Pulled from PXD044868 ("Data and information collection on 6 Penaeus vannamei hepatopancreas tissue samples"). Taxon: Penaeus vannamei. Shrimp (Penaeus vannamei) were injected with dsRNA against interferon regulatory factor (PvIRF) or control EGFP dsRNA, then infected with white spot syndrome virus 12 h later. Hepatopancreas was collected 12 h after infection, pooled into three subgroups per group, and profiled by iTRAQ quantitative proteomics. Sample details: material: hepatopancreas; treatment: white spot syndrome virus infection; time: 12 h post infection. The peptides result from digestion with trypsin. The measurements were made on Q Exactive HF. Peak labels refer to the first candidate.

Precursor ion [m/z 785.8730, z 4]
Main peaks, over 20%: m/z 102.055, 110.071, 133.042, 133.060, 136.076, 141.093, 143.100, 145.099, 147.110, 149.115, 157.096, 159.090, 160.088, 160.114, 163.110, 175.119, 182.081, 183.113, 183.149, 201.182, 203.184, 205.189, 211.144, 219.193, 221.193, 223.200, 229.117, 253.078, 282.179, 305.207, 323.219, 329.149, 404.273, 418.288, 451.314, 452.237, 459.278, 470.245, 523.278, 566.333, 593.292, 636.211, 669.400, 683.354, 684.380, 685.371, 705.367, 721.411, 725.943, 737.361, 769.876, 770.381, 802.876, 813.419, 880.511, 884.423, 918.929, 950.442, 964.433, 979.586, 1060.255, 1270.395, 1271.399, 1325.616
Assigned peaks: imm E = 102.06, imm H = 110.07, y1 = 175.12, y4-H2O = 452.24, y4 = 470.25, y6 = 684.38, b10++ = 737.36, b11++ = 802.88, y7 = 813.42
Likeliest peptide: (itraq8)-KSTDDHLENEMIFDSNFETLSHAR, 0.70; alternatively K(itraq8)STDDHLENEMIFDSNFETLSHAR, 0.05
Positional isomers that this scan does not fully resolve.
Neutral mass: 3139.463 Da